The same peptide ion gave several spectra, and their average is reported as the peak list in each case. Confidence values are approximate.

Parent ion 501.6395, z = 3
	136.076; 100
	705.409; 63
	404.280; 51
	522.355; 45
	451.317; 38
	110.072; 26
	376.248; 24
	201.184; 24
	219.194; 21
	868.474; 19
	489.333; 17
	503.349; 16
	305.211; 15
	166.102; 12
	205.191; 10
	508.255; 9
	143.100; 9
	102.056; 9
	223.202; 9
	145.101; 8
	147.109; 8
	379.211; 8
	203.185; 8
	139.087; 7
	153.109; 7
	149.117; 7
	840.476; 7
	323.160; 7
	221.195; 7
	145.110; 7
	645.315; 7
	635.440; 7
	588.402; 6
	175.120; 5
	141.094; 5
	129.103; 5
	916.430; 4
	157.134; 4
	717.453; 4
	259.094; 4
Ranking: {"[+304.2054]-VVSDYLAK[+304.2054]": "99%"}
Modifications: an iTRAQ 8-plex tag on the N-terminus and an iTRAQ 8-plex tag on K8; Chemical formula: C55[13C]14H115N15[15N]2O19; Source protein: Aconitate hydratase A (acnA, P25516); Order not fixed by the main ion series: S3-D4
Peak identities:
mz,ion
136.076,Y immonium
305.211,whole tag
404.280,b1
451.317,y1
503.349,b2
522.355,y2
635.440,y3
705.409,b4
840.476,a5
868.474,b5

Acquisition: The sample was sourced from Escherichia coli. Fragmentation used: HCD.